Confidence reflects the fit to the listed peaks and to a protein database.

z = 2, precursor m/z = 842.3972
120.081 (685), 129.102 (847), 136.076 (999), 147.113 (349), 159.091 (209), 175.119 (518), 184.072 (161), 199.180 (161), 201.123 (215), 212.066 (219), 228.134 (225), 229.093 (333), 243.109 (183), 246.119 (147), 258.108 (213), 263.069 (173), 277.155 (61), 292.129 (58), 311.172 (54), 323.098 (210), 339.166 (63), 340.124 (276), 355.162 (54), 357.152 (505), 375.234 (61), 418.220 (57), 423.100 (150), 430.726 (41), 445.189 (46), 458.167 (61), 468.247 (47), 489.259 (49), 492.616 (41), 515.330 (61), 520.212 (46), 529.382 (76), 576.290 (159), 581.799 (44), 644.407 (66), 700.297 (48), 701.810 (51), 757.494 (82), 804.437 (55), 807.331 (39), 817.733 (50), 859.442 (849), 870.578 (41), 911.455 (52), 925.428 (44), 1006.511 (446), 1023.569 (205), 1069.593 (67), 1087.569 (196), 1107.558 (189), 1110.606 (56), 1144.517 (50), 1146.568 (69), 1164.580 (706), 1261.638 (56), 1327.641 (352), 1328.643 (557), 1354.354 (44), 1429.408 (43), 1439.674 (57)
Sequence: NNQYGTFPSVSAGWR
Chance of being right: 99%
Mods: none
Molecular formula: C75H106N22O23
Error: -0.2 ppm
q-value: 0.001
Peak annotations: 175.12 -> y1; 418.22 -> y3; 489.26 -> y4; 576.29 -> y5; 859.44 -> y8; 1006.51 -> y9; 1107.56 -> y10; 1164.58 -> y11; 1327.64 -> y12; 229.09 -> b2; 357.15 -> b3; 520.21 -> b4; 1146.57 -> y11-H2O; 212.07 -> b2-NH3; 340.12 -> b3-NH3; 243.11 -> NQ internal; 292.13 -> QY internal; 120.08 -> immonium F; 136.08 -> immonium Y; 159.09 -> immonium W; 1328.64 -> y12 isotope

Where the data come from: Protein cleavage by trypsin. Instrument = Q Exactive HF.